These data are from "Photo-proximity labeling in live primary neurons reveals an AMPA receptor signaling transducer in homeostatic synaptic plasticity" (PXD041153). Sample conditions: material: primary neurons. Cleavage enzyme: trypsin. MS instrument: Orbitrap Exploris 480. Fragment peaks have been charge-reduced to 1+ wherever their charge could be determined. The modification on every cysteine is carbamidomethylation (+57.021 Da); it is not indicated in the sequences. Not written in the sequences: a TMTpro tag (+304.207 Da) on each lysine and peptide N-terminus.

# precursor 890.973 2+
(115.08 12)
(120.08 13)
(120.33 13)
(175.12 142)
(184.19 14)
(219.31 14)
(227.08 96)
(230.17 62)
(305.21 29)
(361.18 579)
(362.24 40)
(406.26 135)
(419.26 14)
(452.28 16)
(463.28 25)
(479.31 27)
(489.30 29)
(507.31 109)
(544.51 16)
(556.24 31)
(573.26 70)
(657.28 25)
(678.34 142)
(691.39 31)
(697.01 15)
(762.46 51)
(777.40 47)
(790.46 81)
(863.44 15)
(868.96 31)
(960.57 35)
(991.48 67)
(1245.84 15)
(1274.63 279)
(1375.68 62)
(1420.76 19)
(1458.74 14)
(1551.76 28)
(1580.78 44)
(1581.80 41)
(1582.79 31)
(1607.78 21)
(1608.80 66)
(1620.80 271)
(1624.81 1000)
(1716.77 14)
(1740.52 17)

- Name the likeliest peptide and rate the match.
  1. TTPSVVAFTPDGER (confident, 99%)

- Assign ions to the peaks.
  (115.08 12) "unassigned"
(120.08 13) "immonium F"
(120.33 13) "unassigned"
(175.12 142) "y_1"
(184.19 14) "unassigned"
(219.31 14) "unassigned"
(227.08 96) "unassigned"
(230.17 62) "unassigned"
(305.21 29) "cleaved tag"
(361.18 579) "y_3"
(362.24 40) "unassigned"
(406.26 135) "b_1"
(419.26 14) "unassigned"
(452.28 16) "unassigned"
(463.28 25) "unassigned"
(479.31 27) "a_2"
(489.30 29) "b_2-H2O"
(507.31 109) "b_2"
(544.51 16) "unassigned"
(556.24 31) "y_5-NH3"
(573.26 70) "y_5"
(657.28 25) "y_6-NH3"
(678.34 142) "unassigned"
(691.39 31) "b_4"
(697.01 15) "unassigned"
(762.46 51) "a_5"
(777.40 47) "unassigned"
(790.46 81) "b_5"
(863.44 15) "unassigned"
(868.96 31) "unassigned"
(960.57 35) "b_7"
(991.48 67) "y_9"
(1245.84 15) "unassigned"
(1274.63 279) "y_12"
(1375.68 62) "y_13"
(1420.76 19) "b_11"
(1458.74 14) "unassigned"
(1551.76 28) "unassigned"
(1580.78 44) "unassigned"
(1581.80 41) "unassigned"
(1582.79 31) "unassigned"
(1607.78 21) "unassigned"
(1608.80 66) "unassigned"
(1620.80 271) "unassigned"
(1624.81 1000) "unassigned"
(1716.77 14) "unassigned"
(1740.52 17) "unassigned"